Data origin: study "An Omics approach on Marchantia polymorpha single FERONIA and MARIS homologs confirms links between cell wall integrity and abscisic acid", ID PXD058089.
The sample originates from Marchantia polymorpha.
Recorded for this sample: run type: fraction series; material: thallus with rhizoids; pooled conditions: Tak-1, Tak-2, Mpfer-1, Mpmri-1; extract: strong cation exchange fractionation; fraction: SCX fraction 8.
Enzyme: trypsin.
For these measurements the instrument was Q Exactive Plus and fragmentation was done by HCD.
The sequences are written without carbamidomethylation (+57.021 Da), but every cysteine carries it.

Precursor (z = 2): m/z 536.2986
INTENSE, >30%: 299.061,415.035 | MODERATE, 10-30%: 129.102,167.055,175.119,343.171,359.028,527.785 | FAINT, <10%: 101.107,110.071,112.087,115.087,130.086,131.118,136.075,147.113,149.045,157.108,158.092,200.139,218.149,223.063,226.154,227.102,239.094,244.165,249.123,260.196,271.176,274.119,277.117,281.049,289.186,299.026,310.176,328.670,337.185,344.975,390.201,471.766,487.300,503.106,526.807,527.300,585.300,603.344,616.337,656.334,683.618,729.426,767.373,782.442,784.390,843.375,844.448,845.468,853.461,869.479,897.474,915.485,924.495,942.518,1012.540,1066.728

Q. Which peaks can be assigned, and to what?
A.
y1 +R	175.119
y4 +AQL	487.300
y5 +E	616.337
y6 +I	729.426
y7 +D	844.448
y8 +A	915.485
b3 +RAD	343.171
b5 +IE	585.300
b6 +A	656.334
b6++	328.670
b7 +Q	784.390
b8 +L	897.474
y1-H2O	157.108
y1-NH3	158.092
y2-NH3	271.176
b7-NH3	767.373
a8	869.479
parent-NH3++	527.785
Imm-R-NH3	112.087

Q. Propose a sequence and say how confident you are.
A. RADIEAQLR - 0.99

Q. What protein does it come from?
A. Uncharacterized protein (AXG93_2018s1320, A0A176WFB4), residues 250 to 258; it is shared, with other genes numbering 1.

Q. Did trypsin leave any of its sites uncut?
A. Yes: after R1 (1 in all).